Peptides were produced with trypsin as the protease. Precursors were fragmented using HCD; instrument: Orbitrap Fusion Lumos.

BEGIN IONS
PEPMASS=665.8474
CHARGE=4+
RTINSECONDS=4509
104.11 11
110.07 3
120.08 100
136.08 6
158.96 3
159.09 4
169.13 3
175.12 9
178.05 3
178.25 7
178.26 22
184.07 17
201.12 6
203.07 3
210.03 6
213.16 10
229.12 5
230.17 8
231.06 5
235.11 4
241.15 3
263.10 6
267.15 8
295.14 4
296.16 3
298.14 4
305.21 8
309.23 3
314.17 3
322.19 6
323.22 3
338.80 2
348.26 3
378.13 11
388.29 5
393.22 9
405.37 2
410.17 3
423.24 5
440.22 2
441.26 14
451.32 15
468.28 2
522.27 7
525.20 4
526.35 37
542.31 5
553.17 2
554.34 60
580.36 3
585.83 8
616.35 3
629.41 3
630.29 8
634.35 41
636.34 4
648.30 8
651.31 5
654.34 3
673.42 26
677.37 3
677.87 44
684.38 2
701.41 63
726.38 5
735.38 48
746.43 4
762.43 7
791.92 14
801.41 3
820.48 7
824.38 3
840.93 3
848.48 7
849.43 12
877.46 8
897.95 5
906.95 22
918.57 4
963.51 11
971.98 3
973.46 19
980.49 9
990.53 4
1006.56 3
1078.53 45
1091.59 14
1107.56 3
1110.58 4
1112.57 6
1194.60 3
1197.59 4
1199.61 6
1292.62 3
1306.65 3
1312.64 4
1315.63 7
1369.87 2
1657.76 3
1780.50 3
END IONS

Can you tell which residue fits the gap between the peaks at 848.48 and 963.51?
A residue mass of 115.03, that of aspartate (D), matches the observed gap of 115.03.

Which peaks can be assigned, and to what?
  120.08 immonium F
  175.12 y1
  201.12 int. DL-CO
  203.07 int. DS
  229.12 int. DL
  231.06 int. DD
  235.11 int. FD-CO
  263.10 int. FD
  267.15 int. FF-CO
  295.14 int. FF
  305.21 whole tag
  322.19 y2
  378.13 int. FDD
  393.22 y3
  410.17 int. FFD
  423.24 y8+++
  441.26 b5
  522.27 y4
  525.20 int. FFDD
  526.35 a6
  542.31 y6++
  554.34 b6
  585.83 y7++
  634.35 y8++
  651.31 y5
  673.42 a7
  677.87 y9++
  684.38 b7-NH3
  701.41 b7
  726.38 y10-H2O++
  735.38 y10++
  746.43 int. PSK[+304.2071]E
  791.92 y11++
  820.48 a8
  840.93 y12-NH3++
  848.48 b8
  849.43 y12++
  897.95 y13-H2O++
  906.95 y13++
  963.51 b9
  980.49 y14++
  1078.53 b10
  1306.65 b12

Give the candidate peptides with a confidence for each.
RGIGGIFFDDLDSPSK[+304.2071]EEAFR
Estimated probability: 0.99

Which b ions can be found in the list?
b5, b6, b7, b8, b9, b10 and b12.

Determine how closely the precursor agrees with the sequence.
Calculated m/z: 665.8464; error: +1.4 ppm.

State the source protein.
Oxygen-dependent coproporphyrinogen-III oxidase, mitochondrial (Cpox, P36552), residues 321 to 341.

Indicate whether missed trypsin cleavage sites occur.
2, namely after R1 and K16.